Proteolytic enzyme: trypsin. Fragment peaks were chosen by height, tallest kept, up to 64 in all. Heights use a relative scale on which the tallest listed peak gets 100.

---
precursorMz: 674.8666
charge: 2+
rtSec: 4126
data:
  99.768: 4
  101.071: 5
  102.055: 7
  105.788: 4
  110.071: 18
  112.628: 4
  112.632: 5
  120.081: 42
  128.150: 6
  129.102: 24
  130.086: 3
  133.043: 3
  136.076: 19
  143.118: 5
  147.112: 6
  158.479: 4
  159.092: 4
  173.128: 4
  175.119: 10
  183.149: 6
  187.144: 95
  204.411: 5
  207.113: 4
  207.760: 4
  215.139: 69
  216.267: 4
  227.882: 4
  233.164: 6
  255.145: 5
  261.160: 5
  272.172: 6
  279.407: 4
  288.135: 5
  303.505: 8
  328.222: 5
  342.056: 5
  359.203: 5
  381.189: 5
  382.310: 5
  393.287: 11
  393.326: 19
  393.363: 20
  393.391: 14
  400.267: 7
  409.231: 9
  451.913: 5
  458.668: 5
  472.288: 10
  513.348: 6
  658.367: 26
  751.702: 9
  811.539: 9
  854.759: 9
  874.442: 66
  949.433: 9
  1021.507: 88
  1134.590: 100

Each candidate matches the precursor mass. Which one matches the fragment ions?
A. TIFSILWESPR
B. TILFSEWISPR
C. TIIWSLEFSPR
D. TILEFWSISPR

TILFSEWISPR, option B. b and y ions that find a matching peak: 5 for A, 10 for B, 7 for C and 8 for D.

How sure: 0.99
Interpreted peaks:
- Imm-E, 102.06
- Imm-F, 120.08
- Imm-W, 159.09
- y1, 175.12
- a2, 187.14
- b2, 215.14
- internal-LF-CO, 233.16
- y2-NH3, 255.15
- internal-LF, 261.16
- y2, 272.17
- b3, 328.22
- y3, 359.20
- y4, 472.29
- y5, 658.37
- y7, 874.44
- y8, 1021.51
- y9, 1134.59